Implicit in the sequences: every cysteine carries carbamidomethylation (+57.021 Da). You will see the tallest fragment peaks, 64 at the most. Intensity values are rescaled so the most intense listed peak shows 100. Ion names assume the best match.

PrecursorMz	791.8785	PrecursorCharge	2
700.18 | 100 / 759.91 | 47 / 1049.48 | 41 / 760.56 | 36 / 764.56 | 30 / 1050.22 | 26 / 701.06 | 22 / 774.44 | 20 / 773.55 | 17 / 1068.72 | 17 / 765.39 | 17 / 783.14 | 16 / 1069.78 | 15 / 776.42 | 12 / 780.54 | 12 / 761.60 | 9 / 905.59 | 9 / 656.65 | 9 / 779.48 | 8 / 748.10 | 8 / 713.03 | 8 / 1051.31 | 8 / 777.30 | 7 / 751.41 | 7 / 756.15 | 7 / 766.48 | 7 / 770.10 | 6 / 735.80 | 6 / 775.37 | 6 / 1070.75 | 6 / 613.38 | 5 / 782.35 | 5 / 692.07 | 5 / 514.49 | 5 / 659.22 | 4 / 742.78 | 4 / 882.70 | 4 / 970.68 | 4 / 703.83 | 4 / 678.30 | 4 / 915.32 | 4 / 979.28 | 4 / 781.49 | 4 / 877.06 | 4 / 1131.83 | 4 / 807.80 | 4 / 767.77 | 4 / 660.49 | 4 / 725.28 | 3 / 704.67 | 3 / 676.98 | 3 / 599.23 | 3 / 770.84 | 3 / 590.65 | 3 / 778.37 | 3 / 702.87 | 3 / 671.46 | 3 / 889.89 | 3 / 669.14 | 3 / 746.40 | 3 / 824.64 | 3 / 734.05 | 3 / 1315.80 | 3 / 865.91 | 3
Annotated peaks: 514.49 (y4+), 613.38 (y5+), 656.65 (y10++), 660.49 (b6-H2O+), 776.42 (y6+), 777.30 (y6+ M+1), 783.14 (p-H2O++), 905.59 (y7+), 970.68 (b8+), 1068.72 (y8+)
ID: SLADKYEYVM(+15.99)YGK
Estimated confidence: 99%
Alternatives: n/a
Share of listed intensity explained: 13%
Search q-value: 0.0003
Protein: DNA-directed RNA polymerases I, II, and III subunit RPABC3 (SELMODRAFT_104121, D8RXW5)
Organism: Selaginella moellendorffii

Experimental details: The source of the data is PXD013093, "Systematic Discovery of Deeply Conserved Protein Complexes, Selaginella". This one is from Selaginella moellendorffii. Enzyme: trypsin. Mass spectrometer: Orbitrap Fusion Lumos. Fragment m/z values are accurate only to about 0.5.